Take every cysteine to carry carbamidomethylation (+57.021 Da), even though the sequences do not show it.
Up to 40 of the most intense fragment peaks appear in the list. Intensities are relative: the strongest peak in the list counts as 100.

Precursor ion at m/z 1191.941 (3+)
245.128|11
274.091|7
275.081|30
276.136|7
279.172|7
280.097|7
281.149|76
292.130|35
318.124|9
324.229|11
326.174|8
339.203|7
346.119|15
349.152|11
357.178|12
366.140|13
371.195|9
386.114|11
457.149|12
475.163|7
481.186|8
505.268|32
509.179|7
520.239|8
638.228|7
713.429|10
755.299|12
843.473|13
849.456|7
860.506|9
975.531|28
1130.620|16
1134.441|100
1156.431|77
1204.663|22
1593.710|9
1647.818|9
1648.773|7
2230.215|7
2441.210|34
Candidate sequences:
* LNKPFLFDTKPLIVQYEVNFQNGIECGGAYV (60%)
Observed mass: 3572.801 Da
Fragment annotation:
y2 281.15
y7 755.30
b6 713.43
b7 860.51
b8 975.53
b10 1204.66
b19^2 1130.62
b3-NH3 339.20
b7-NH3 843.47
internal CGG 275.08
internal GAY 292.13
internal PLI 324.23
internal CGGA 346.12
internal GGAY 349.15
internal VQYE 520.24

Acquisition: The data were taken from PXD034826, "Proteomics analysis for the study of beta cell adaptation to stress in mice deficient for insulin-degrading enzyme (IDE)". The sample was obtained from Mus musculus. Sample conditions: strain: NOD; material: pancreatic islets. The protease here was trypsin. Mass spectrometer: timsTOF. Charge deconvolution was applied to those fragments whose charge was readable.